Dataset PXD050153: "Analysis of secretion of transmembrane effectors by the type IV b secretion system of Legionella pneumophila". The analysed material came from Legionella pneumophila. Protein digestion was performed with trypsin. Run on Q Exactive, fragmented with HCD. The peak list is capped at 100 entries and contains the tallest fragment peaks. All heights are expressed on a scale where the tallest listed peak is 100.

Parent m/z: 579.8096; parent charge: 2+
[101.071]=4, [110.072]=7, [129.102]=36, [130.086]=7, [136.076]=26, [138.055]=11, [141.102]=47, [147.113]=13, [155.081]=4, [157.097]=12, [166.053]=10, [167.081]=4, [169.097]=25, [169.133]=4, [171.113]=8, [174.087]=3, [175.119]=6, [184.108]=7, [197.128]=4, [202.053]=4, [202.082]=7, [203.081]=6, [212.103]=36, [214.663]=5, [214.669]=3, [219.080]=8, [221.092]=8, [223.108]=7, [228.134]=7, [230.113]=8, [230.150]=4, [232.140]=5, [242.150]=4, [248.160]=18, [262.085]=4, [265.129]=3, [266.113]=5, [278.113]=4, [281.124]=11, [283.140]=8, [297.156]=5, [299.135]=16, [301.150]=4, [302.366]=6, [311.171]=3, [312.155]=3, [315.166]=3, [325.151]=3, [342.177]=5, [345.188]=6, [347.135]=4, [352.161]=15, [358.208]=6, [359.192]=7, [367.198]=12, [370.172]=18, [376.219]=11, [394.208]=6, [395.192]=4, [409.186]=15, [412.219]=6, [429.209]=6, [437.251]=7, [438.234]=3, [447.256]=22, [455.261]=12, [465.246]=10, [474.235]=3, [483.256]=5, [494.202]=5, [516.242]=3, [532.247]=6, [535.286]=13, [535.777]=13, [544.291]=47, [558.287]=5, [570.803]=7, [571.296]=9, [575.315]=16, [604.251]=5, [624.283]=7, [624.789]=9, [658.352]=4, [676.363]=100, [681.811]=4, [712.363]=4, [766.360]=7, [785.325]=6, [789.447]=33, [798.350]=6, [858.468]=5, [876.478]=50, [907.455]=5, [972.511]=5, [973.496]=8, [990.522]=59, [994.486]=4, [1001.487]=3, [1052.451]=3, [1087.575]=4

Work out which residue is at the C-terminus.
K, lysine.

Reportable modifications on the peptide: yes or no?
No, none to report.

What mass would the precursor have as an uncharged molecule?
Subtract 1.00728 from the m/z and multiply the result by 2: 1157.605 Da.

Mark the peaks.
- 101.071: Imm-Q
- 129.102: y1-H2O
- 130.086: y1-NH3
- 141.102: a2
- 147.113: y1
- 169.097: b2
- 174.087: NS-CO internal
- 184.108: PN-CO internal
- 202.082: NS internal
- 212.103: PN internal
- 230.113: TQ internal
- 230.150: y2-H2O
- 248.160: y2
- 265.129: b3-H2O
- 266.113: b3-NH3
- 281.124: PNS-H2O internal
- 283.140: b3
- 297.156: NSI-H2O internal
- 299.135: PNS internal
- 301.150: TQA internal
- 315.166: NSI internal
- 342.177: a4
- 352.161: b4-H2O
- 358.208: y3-H2O
- 359.192: y3-NH3
- 370.172: b4
- 376.219: y3
- 412.219: PNSI internal
- 429.209: TQAQ internal
- 447.256: y4
- 455.261: a5
- 465.246: b5-H2O
- 483.256: b5
- 535.286: y10-H2O²⁺
- 535.777: y10-NH3²⁺
- 544.291: y10²⁺
- 558.287: y5-NH3
- 570.803: parent-H2O²⁺
- 571.296: parent-NH3²⁺
- 575.315: y5
- 658.352: y6-H2O
- 676.363: y6
- 712.363: b7
- 789.447: y7
- 858.468: y8-H2O
- 876.478: y8
- 972.511: y9-H2O
- 973.496: y9-NH3
- 990.522: y9
- 994.486: b10-H2O
- 1087.575: y10

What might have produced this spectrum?
APNSITQAQTK
Probability correct: 0.99
Could also be: -